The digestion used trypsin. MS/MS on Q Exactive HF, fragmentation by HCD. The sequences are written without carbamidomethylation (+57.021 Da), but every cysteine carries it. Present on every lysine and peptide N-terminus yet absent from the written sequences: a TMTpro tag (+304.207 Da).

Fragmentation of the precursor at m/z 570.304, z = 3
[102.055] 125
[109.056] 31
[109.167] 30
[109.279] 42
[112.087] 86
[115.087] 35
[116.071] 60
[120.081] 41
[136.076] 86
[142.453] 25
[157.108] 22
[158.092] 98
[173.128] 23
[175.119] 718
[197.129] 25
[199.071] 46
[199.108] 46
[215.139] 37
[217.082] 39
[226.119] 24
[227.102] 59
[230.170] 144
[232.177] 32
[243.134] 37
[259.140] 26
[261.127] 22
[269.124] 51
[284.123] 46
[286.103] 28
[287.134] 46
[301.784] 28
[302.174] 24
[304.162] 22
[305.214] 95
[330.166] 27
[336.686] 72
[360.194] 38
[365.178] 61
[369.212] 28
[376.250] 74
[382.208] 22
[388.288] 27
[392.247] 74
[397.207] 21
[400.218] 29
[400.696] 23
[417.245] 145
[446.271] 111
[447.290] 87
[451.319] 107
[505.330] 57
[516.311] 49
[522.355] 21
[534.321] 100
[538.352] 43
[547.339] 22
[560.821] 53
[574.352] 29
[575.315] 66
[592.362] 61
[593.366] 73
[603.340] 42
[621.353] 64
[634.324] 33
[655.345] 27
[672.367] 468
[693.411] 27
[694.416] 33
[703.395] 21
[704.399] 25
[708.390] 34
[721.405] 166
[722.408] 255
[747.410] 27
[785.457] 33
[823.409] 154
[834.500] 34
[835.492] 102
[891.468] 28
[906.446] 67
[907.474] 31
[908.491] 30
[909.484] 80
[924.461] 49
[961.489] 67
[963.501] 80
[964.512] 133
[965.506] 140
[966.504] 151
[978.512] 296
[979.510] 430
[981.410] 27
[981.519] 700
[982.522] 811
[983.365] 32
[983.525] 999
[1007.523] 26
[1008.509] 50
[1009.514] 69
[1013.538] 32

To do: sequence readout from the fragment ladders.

From precursor m/z 570.304 and charge 3+, the neutral mass comes to 1707.890 Da.

y ladder, starting at 19.018 for water plus a proton, read from the C-terminus:
y1 175.119: +156.101 = R
y ion 446.271: +271.152 = unidentified residues
y ion 575.315: +129.044 = E
y ion 672.367: +97.052 = P
y ion 785.457: +113.090 = L/I
Intact peptide (MH+) less the final y ion: 923.44 = unidentified residues

Starting from a proton (1.007), the b series reads from the N-terminus:
b1 376.250: +375.243 = A with the terminal +304.21
b2 447.290: +71.040 = A
b3 534.321: +87.031 = S
b4 621.353: +87.032 = S
b5 708.390: +87.037 = S
b6 823.409: +115.019 = D
b7 924.461: +101.052 = T

Together the steps give AASSSDTLPE[271.152]R, with each open stretch written as its mass. I and L are not distinguished.

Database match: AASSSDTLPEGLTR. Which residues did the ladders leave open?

Gap 271.152 -> GLT (271.153)
Whole peptide: calculated 1707.896 Da, measured 1707.890.

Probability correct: 99%
Fragment assignments: immonium E at 102.06 | immonium R-NH3 at 112.09 | y_1-H2O at 157.11 | y_1-NH3 at 158.09 | y_1 at 175.12 | y_2-NH3 at 259.14 | internal PEG at 284.12 | whole tag at 305.21 | internal DTL at 330.17 | y_6 2+ at 336.69 | b_1 at 376.25 | internal LPEG at 397.21 | y_4 at 446.27 | b_2 at 447.29 | b_3-H2O at 516.31 | b_3 at 534.32 | y_5 at 575.32 | b_4-H2O at 603.34 | b_4 at 621.35 | y_6-NH3 at 655.35 | y_6 at 672.37 | b_5 at 708.39 | y_7 at 785.46 | b_6 at 823.41 | b_7-H2O at 906.45 | b_7 at 924.46 | y_9-H2O at 983.53